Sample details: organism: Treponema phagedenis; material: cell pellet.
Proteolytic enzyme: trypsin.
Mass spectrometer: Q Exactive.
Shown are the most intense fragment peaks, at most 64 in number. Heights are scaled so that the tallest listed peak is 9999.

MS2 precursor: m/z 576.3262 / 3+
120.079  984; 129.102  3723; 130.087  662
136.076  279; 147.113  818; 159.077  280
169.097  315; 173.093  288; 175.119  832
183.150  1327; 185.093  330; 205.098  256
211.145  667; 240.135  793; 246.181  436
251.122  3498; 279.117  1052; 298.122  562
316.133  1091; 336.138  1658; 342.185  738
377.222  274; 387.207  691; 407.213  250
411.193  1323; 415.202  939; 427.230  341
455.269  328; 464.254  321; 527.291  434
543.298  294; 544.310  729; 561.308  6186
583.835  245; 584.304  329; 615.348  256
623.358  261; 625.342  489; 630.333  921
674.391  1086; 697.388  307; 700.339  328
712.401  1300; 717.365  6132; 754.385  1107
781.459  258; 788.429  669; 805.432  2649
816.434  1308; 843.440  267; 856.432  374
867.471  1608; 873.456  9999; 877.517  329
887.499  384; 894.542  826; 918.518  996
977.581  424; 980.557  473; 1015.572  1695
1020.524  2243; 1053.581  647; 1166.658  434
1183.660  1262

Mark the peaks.
| m/z | ion |
|---|---|
| 147.11 | y1 |
| 246.18 | y2 |
| 377.22 | y3 |
| 464.25 | y4 |
| 561.31 | y5 |
| 674.39 | y6 |
| 805.43 | y7 |
| 918.52 | y8 |
| 1015.57 | y9 |
| 1183.66 | y11 |
| 544.31 | b5 |
| 712.40 | b7 |
| 1053.58 | b10 |
| 527.29 | b10^2+ |
| 1166.66 | b11 |
| 583.84 | b11^2+ |
| 129.10 | y1-18 |
| 130.09 | y1-17 |
| 543.30 | y5-18 |
| 623.36 | b6-18 |
| 298.12 | int PSM-18 |
| 316.13 | int PSM |
| 342.19 | int PIM |
| 415.20 | int PSMV |
| 455.27 | int PIMI |

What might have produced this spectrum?
KSAEKPAPIMIPSMVK (very high)
Further peaks fit a co-eluting peptide: TAILEALHER (2+), giving b2 173.09, y1 175.12, y5 625.34, y6 754.39, y7 867.47, y8 980.56